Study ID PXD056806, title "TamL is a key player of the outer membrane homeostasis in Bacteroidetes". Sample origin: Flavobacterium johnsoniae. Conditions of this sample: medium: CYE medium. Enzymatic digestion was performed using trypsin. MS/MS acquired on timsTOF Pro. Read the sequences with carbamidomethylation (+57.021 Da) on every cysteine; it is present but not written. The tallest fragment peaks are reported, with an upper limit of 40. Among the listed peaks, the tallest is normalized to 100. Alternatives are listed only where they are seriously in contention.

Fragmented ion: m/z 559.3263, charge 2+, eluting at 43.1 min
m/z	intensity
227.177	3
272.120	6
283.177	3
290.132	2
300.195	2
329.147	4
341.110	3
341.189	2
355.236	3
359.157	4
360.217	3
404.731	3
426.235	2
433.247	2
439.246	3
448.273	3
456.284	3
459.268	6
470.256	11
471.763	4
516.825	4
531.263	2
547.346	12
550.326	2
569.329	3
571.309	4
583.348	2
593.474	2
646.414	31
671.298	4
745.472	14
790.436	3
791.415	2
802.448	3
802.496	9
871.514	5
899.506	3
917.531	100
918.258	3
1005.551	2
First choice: SLN[+0.9840]GVVVVTTK (confidence 0.99)
Modified residues: deamidation on N3
Chemical formula: C49H88N12O17
Error: -0.9 ppm
Explained intensity: 66%
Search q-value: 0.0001
Observed mass: 1116.638 Da
Marked peaks:
448.273 y4
547.346 y5
646.414 y6
745.472 y7
802.496 y8
917.531 y9
459.268 y9^2
571.309 b6
899.506 y9-H2O
550.326 precursor-H2O^2
355.236 int. GVVV